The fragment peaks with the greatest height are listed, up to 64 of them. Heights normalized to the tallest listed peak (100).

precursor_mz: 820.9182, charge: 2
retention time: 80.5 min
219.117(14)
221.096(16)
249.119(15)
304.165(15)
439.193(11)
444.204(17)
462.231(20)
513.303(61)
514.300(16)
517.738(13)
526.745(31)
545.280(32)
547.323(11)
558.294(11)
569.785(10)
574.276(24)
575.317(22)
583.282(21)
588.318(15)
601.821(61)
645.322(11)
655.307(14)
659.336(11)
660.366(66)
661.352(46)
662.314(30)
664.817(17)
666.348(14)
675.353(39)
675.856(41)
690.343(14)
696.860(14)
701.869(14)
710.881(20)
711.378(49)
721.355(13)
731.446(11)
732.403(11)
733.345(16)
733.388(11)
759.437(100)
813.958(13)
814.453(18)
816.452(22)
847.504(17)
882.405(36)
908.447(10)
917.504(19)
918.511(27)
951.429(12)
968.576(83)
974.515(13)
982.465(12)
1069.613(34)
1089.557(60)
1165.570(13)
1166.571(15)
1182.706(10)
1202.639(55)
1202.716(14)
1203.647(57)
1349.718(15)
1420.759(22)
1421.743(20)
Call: KVDAVFVGTGDLFAAM
Estimated probability: 99%
Formula: C75H117N17O22S | Precursor error: -3.7 ppm | Bonds covered: 10 of 15 | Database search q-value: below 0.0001 | Organism: Homo sapiens | Measured neutral mass: 1639.822 Da | Termini: one end was not made by the enzyme
Peak labels: y2 at 221.096, FVG internal at 304.165, y4 at 439.193, b5 at 513.303, b11^2 at 545.280, b12^2 at 601.821, b6 at 660.366, b13-H2O^2 at 666.348, b13^2 at 675.353, b13^2 isotope at 675.856, b14-H2O^2 at 701.869, b14^2 at 710.881, a7 at 731.446, b7 at 759.437, b8 at 816.452, y9 at 882.405, b9 at 917.504, b10 at 974.515, b11 at 1089.557, b12 at 1202.639, b12 isotope at 1203.647, b13 at 1349.718, b14 at 1420.759

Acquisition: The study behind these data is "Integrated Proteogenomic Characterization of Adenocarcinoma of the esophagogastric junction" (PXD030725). Organism of origin: Homo sapiens. Sample details: material: esophagogastric junction tissue. The sample was digested using trypsin. Note that the instrument was autoflex.